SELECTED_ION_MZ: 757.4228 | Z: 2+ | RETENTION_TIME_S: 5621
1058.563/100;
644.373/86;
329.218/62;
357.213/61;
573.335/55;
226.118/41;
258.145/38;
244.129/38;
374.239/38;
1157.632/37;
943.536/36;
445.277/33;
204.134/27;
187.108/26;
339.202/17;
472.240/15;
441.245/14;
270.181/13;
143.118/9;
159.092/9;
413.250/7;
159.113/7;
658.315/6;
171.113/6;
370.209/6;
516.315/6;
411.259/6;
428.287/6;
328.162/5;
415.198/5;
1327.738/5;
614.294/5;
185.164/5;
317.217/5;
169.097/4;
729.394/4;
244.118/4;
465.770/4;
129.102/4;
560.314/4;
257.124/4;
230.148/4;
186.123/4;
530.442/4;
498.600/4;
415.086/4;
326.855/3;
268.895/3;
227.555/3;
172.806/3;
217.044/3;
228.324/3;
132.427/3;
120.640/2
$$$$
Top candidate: VSGLVDWLAGAAGIGK, 99%
Mods: none
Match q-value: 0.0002
Protein match: OmpA-like domain-containing protein (THSYN_06965, A0A2K8U588)
Residues: 106-121
Taxon: Candidatus Thiodictyon
Residues whose order the peaks leave open: V1-S2, W7-L8, G15-K16
Peak identities: 129.102 [y1-H2O], 143.118 [int GL-CO], 159.092 [immonium W], 159.113 [a2], 169.097 [b2-H2O], 171.113 [int GL], 186.123 [y2-H2O], 187.108 [b2], 204.134 [y2], 226.118 [b3-H2O], 244.129 [b3], 257.124 [int GAAG], 258.145 [int SGL], 270.181 [int GLV], 317.217 [y3], 329.218 [a4], 339.202 [b4-H2O], 357.213 [b4], 374.239 [y4], 415.198 [int DWL], 445.277 [y5], 516.315 [y6], 573.335 [y7], 644.373 [y8], 943.536 [y10], 1058.563 [y11], 1157.632 [y12], 1327.738 [y14]

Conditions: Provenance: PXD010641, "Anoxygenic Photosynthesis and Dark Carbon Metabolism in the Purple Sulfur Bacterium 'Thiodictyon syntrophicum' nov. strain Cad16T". Sampled organism(s): Candidatus Thiodictyon syntrophicum str. Cad16. Conditions of this sample: strain: Cad16T; genome: GCA_002813775.1; material: cells from in situ dialysis bag culture; medium: autotrophic Pfennig's medium II; setting: Lake Cadagno chemocline, in situ. Protease for the digest: trypsin. Spectra from Q Exactive, fragmentation method HCD.